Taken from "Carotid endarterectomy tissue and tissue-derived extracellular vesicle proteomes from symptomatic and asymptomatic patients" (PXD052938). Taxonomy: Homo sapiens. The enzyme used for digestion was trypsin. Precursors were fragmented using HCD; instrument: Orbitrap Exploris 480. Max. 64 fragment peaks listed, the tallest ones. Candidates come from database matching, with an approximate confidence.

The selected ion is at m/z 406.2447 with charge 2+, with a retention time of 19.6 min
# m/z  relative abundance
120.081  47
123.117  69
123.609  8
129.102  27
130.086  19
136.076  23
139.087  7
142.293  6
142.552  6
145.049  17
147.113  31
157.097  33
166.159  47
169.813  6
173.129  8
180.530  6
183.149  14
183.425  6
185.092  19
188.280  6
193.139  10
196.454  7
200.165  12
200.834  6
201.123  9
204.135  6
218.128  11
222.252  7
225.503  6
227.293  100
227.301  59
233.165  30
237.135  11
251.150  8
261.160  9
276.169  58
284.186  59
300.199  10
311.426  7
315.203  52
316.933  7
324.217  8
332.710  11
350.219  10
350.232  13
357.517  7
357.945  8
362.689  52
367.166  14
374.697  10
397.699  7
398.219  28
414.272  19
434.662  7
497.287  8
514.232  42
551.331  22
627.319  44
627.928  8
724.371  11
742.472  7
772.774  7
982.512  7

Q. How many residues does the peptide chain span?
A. Length: 7 residues.

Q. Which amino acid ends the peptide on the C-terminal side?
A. K = lysine.

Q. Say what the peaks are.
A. 276.169 [y(5)²⁺], 315.203 [y(3)], 120.081 [imm F], 147.113 [y(1)], 233.165 [a(2)], 398.219 [b(3)], 129.102 [y(1)-H2O], 551.331 [y(5)], 414.272 [y(4)], 130.086 [y(1)-NH3], 332.710 [y(6)²⁺], 350.219 [internal LHV], 201.123 [y(2)-NH3], 261.160 [b(2)], 497.287 [b(4)]

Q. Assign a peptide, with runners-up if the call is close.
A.
1. FLHVPAK	0.98